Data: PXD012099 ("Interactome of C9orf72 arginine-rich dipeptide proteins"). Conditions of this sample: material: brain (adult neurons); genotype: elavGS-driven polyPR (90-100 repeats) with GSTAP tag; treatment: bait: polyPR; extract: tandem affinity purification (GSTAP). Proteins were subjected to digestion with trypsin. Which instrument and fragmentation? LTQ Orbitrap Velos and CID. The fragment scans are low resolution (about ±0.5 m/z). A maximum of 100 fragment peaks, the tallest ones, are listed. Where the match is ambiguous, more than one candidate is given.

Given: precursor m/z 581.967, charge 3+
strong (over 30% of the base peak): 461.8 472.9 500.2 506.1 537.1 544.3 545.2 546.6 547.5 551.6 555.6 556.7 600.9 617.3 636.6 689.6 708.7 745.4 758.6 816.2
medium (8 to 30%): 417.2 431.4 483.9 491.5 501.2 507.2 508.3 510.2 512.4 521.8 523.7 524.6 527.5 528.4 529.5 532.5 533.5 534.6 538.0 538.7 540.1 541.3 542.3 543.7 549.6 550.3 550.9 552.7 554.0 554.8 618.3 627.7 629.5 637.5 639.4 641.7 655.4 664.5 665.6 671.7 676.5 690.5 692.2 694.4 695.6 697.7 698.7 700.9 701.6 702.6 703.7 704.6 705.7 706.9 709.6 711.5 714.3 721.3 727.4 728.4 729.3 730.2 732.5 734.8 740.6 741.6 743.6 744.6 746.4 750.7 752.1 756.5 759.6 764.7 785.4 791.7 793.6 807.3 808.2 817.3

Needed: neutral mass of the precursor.
Neutral mass = 3 × (m/z − 1.00728) = 1742.879 Da.

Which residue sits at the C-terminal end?
That is arginine (R).

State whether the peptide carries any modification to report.
Yes. The peptide carries the following: acetylation on the N-terminus.

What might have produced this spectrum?
- (ac)-ADDEAKKAKQAEIER (secure)

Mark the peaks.
417.2 [y3], 472.9 [y8²⁺], 500.2 [b9²⁺], 506.1 [y13³⁺], 537.1 [y9²⁺], 544.3 [b5 or y14³⁺], 600.9 [y10²⁺], 617.3 [y5], 618.3 [y5+i], 636.6 [y11²⁺], 745.4 [y6], 746.4 [y6+i], 758.6 [y13²⁺], 816.2 [y14²⁺]

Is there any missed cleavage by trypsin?
The missed-cleavage count is 3, with no cut after K6, K7 and K9.

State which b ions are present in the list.
b9.